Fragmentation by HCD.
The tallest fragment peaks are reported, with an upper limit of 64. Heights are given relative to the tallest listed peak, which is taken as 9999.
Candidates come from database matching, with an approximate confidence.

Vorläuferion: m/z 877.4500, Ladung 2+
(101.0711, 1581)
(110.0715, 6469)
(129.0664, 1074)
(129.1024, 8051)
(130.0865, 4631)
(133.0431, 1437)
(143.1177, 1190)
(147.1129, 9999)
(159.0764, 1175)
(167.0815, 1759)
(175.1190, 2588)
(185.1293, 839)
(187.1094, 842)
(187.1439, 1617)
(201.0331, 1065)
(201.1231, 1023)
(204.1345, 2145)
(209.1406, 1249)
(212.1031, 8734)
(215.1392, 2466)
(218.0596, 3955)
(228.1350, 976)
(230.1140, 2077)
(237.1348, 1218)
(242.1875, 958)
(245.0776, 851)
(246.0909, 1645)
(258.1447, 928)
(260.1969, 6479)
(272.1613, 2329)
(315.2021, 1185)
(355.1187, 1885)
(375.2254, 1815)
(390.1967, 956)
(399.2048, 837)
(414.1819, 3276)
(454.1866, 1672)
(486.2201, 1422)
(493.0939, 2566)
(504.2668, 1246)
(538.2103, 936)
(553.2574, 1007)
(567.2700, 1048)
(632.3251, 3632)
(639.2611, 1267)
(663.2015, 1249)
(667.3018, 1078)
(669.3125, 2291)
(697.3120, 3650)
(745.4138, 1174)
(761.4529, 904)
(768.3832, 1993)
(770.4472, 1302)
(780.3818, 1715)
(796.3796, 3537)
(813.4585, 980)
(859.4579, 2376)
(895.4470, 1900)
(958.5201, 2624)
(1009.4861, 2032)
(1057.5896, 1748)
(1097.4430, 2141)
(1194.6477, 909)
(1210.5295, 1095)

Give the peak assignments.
{"y(1)": 147.1129, "y(2)": 260.1969, "y(3)": 375.2254, "y(4)": 504.2668, "y(6)": 632.3251, "y(7)": 745.4138, "y(8)": 859.4579, "y(9)": 958.5201, "y(10)": 1057.5896, "y(11)": 1194.6477, "b(2)": 159.0764, "b(3)": 230.1140, "b(7)": 697.3120, "b(8)": 796.3796, "b(9)": 895.4470, "b(10)": 1009.4861, "y(1)-18": 129.1024, "y(1)-17": 130.0865, "y(2)-18": 242.1875, "b(3)-18": 212.1031, "a(7)": 669.3125, "a(8)": 768.3832, "int. GA-28": 101.0711, "int. GA": 129.0664, "int. AI": 185.1293, "int. HV-28": 209.1406, "int. GC(cam)": 218.0596, "int. NI": 228.1350, "int. HV": 237.1348, "int. ED": 245.0776, "int. SAI": 272.1613, "int. GC(cam)H": 355.1187, "int. GC(cam)HV": 454.1866, "immonium H": 110.0715, "immonium C(cam)": 133.0431}

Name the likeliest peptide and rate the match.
{"ASAIGC(cam)HVVNIGAEDLK": "very strong"}

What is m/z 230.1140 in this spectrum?
What appears at m/z 230.1140 is b(3), namely the first 3 residues (ASA), charge 1+.

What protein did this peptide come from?
Plastin-2 (LCP1, P13796), residues 201 to 217.

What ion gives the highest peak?
m/z 147.1129, ion y(1), the last residue (K), charge 1+.

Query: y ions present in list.
y1, y2, y3, y4, y6, y7, y8, y9, y10 and y11.